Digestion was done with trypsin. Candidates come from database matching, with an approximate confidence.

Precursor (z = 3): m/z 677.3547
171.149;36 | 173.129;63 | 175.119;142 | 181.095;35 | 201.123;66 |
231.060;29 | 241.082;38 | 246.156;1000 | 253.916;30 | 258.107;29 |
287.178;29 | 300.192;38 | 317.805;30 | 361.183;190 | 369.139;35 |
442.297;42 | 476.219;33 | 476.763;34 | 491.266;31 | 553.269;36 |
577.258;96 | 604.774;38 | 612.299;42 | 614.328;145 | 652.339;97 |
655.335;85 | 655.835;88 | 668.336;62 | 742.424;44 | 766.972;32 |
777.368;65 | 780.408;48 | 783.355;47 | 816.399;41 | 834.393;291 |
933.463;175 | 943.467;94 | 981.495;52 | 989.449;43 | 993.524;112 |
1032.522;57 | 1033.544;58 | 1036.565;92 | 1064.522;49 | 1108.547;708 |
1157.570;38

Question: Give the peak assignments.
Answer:
internal TV-28 173.129
y1 175.119
y3(2+) 181.095
internal TV 201.123
internal DD 231.060
b2-17 241.082
y2 246.156
b2 258.107
internal TVV 300.192
y3 361.183
b4-17 369.139
y5 577.258
y7 777.368
b8-17 783.355
y8 834.393
y9 933.463
b10-17 981.495
y10 1032.522

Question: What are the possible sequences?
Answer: QEGAANKTVVVVGTVTDDAR
Match probability: 99%
Competing matches: nothing close

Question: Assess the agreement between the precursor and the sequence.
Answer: Compared with the calculated m/z (677.3553), the error amounts to -0.8 ppm.

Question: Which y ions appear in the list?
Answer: y1, y2, y3, y5, y7, y8, y9 and y10.